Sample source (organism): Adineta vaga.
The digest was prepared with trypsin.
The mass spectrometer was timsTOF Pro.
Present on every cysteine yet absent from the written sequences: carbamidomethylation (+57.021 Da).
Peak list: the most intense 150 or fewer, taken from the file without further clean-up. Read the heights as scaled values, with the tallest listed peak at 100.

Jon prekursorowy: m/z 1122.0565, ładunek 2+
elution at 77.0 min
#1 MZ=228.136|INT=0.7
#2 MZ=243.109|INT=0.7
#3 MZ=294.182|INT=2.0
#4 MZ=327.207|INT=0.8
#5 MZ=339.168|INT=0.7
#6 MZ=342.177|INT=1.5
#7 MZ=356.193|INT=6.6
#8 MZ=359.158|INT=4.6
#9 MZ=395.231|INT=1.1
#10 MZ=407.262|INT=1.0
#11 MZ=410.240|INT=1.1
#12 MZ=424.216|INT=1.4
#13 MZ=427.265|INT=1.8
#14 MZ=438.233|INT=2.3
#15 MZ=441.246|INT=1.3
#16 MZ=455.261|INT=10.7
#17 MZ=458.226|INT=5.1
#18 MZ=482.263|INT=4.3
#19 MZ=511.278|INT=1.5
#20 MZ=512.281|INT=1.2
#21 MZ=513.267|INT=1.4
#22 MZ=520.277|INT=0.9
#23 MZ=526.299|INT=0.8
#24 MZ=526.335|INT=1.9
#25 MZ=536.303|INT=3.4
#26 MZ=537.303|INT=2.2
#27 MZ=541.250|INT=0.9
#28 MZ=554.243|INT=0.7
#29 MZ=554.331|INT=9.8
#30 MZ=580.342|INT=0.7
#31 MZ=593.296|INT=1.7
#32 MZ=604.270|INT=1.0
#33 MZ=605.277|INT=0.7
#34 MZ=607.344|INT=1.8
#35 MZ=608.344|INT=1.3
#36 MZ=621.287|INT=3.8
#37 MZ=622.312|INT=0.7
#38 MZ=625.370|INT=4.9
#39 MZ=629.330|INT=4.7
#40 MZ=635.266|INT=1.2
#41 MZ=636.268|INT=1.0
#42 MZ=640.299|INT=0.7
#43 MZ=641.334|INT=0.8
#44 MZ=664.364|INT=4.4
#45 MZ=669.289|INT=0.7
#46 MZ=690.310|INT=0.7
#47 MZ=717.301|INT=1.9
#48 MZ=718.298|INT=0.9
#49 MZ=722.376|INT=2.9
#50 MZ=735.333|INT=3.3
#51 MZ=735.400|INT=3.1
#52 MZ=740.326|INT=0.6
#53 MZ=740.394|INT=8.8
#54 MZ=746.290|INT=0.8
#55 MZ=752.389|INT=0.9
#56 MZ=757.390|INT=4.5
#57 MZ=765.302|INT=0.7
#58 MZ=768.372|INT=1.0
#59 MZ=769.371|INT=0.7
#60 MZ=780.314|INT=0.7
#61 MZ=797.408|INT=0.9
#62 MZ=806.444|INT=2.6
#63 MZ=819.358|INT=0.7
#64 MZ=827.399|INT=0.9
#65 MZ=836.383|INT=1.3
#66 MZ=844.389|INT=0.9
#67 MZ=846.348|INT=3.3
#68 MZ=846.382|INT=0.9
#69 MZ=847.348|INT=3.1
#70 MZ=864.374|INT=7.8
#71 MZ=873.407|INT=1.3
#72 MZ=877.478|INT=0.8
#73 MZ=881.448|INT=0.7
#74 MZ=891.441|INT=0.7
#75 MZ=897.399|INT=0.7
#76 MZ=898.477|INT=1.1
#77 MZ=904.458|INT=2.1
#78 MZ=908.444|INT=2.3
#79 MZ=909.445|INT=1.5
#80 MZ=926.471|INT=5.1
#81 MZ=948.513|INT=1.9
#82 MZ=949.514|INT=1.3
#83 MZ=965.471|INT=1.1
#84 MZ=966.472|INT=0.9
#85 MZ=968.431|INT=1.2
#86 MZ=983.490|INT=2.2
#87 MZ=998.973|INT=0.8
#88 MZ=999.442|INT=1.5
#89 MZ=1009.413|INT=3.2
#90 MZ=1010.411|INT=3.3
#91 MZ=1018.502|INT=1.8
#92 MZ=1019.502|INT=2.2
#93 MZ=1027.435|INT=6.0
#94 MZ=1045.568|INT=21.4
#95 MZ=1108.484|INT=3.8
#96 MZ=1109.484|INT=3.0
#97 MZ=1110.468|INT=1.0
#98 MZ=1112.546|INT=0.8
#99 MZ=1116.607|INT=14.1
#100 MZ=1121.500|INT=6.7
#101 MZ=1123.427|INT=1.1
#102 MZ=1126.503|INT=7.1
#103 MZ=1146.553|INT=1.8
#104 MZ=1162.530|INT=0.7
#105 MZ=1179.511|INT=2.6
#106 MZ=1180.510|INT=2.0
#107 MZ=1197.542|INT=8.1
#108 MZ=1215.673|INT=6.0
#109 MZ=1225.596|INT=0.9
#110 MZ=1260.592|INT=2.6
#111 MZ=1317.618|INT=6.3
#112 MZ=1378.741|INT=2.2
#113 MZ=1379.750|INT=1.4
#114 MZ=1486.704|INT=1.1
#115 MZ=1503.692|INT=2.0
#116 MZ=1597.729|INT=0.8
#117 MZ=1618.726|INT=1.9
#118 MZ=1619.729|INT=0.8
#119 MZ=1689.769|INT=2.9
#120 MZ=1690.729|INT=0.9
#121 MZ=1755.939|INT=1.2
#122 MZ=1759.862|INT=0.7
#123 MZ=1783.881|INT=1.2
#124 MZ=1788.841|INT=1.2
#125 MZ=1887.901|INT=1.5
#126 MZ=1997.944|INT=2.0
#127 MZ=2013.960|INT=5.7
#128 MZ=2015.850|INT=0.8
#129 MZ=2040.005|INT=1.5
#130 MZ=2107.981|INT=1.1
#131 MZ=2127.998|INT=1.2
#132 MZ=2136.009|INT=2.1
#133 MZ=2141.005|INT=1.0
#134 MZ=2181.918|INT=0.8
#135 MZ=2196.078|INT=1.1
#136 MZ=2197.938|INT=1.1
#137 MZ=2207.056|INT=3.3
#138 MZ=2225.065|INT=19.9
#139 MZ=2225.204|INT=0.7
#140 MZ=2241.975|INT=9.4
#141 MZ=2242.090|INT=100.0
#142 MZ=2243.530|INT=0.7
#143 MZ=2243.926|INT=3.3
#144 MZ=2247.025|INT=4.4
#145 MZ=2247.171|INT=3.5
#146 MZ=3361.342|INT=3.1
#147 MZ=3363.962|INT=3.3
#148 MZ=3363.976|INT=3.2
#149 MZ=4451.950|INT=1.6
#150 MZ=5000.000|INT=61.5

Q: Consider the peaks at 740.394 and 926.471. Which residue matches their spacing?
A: Observed 186.077, residue mass 186.079, matched to tryptophan (W).

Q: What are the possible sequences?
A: LNQVVADWGNQNFQFSTFK
Assignment confidence: 99%
Alternatives: none in contention

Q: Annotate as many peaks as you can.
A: 228.136 = b2, 294.182 = y2, 339.168 = b3-17, 342.177 = internal NQV, 356.193 = b3, 395.231 = y3, 427.265 = a4, 438.233 = b4-17, 441.246 = internal NQVV, 455.261 = b4, 482.263 = y4, 526.335 = a5, 554.331 = b5, 625.370 = b6, 629.330 = y5, 722.376 = b7-18, 740.394 = b7, 757.390 = y6, 836.383 = y14-18^2, 898.477 = a8, 904.458 = y7, 926.471 = b8, 965.471 = b9-18, 966.472 = b9-18 iso1, 983.490 = b9, 1018.502 = y8, 1019.502 = y8 iso1, 1146.553 = y9, 1225.596 = b11, 1260.592 = y10, 1317.618 = y11, 1486.704 = b13, 1503.692 = y12, 1597.729 = b14-17, 1618.726 = y13, 1619.729 = y13 iso1, 1689.769 = y14, 1788.841 = y15, 1887.901 = y16, 1997.944 = y17-18

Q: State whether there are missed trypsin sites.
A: Zero missed sites.

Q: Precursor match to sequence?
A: The expected m/z is 1122.0476, making the error +7.9 ppm.

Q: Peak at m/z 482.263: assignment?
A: m/z 482.263, ion y4, the last 4 residues (STFK), charge 1+.

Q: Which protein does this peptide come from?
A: AAA+ ATPase domain-containing protein (EDS130_LOCUS8074, A0A813XL64, Adineta ricciae), residues 1533 to 1551 (shared; other genes: 2).